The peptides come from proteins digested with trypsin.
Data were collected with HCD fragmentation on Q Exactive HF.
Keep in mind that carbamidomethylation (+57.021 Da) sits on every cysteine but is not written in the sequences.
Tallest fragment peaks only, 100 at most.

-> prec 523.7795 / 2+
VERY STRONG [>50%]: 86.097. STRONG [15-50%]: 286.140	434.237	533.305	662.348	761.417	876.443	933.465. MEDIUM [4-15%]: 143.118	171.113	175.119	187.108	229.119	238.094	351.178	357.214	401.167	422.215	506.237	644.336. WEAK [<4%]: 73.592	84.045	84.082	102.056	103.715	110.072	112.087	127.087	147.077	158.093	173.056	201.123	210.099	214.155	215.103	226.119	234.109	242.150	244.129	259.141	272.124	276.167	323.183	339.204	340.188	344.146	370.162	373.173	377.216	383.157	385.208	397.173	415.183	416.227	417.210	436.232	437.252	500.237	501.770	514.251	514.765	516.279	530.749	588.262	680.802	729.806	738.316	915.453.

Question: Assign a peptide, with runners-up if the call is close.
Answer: IGDVEVGTTR
How sure: 99%

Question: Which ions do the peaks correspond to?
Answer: 84.045 = imm E-H2O; 86.097 = imm L/I; 102.056 = imm E; 112.087 = imm R-NH3; 143.118 = a2; 158.093 = y1-NH3; 171.113 = b2; 173.056 = internal GD; 175.119 = y1; 187.108 = internal DV-CO; 201.123 = internal VE-CO; 215.103 = internal DV; 229.119 = internal VE; 259.141 = y2-NH3; 272.124 = internal GDV; 276.167 = y2; 286.140 = b3; 344.146 = internal DVE; 357.214 = a4; 377.216 = y3; 385.208 = b4; 401.167 = internal GDVE; 416.227 = y4-H2O; 417.210 = y4-NH3; 434.237 = y4; 514.251 = b5; 516.279 = y5-NH3; 533.305 = y5; 644.336 = y6-H2O; 662.348 = y6; 761.417 = y7; 876.443 = y8; 915.453 = y9-H2O; 933.465 = y9